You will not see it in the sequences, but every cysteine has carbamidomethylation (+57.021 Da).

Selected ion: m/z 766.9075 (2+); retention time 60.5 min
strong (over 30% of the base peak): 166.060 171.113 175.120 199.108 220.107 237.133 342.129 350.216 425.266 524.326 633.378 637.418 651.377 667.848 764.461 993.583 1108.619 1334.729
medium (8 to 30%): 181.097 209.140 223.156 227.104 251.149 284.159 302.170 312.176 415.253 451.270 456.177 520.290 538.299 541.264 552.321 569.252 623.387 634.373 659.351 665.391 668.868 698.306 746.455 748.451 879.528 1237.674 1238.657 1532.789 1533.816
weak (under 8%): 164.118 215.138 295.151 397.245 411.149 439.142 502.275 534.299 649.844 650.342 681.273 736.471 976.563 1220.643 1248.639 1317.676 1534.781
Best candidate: PTPEDNLEIVLHR (99%)
Mods: none; Molecular formula: C67H109N19O22; Error: +0.6 ppm; Bonds covered: 10 of 12; Protein match: Glycodelin (PAEP, P09466); Species: Homo sapiens; Measured neutral mass: 1531.800 Da; Termini: one end was not made by the enzyme
Peak labels:
175.12: y1 +R
312.18: y2 +H
425.27: y3 +L
524.33: y4 +V
637.42: y5 +I
879.53: y7 +LE
993.58: y8 +N
1108.62: y9 +D
1237.67: y10 +E
1334.73: y11 +P
667.85: y11^2
199.11: b2 +PT
295.15: y2-NH3
748.45: y6-H2O
976.56: y8-NH3
1220.64: y10-NH3
1317.68: y11-NH3
659.35: y11-NH3^2
181.10: b2-H2O
171.11: a2
223.16: internal LH-CO
227.10: internal PE
251.15: internal LH
342.13: internal PED
456.18: internal PEDN
698.31: internal PEDNLE

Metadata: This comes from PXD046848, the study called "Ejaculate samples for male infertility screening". Species of origin: Homo sapiens. Sample details: material: spermatozoa; clinical group: healthy normozoospermic fertile. The digesting enzyme was trypsin. Acquisition instrument: Q Exactive HF.